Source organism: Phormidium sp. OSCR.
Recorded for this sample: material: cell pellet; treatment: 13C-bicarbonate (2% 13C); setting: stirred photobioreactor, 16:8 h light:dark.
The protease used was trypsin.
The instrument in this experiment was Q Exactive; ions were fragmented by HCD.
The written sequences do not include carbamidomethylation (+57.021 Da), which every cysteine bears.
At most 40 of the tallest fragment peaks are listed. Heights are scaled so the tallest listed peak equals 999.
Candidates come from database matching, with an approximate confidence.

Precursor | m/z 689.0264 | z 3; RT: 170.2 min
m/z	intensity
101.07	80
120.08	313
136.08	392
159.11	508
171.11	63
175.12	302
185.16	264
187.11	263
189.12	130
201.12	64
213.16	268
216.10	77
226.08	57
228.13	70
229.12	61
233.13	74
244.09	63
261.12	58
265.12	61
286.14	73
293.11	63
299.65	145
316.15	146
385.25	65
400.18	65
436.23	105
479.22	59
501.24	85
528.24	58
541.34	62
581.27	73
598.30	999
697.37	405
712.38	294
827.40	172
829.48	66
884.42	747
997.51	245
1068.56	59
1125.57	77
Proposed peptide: VLINTPSSQGAIGDLYNFR
Confidence in the match: secure
Chemical formula: C92H145N25O29 | Precursor error: -3.2 ppm | Explained intensity: 51% | Bond coverage: 9 of 18 | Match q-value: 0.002 | Residues the ladder does not order: V1-L2, I3-T5, P6-Q9, G10-A11, L15-Y16, N17-F18
Assigned peaks: 884.42 [y7+]; 136.08 [imm(Y)]; 120.08 [imm(F)]; 175.12 [y1+]; 712.38 [y5+]; 213.16 [b2+]; 185.16 [a2+]; 827.40 [y6+]; 436.23 [y3+]; 101.07 [imm(Q)]; 216.10 [int. NT]; 1125.57 [y10+]; 286.14 [int. TPS]; 228.13 [int. IN]; 400.18 [int. NTPS]; 201.12 [int. DL-CO]; 171.11 [int. IG]; 541.34 [b5+]; 229.12 [int. DL]; 1068.56 [b11+]; 528.24 [int. PSSQGA]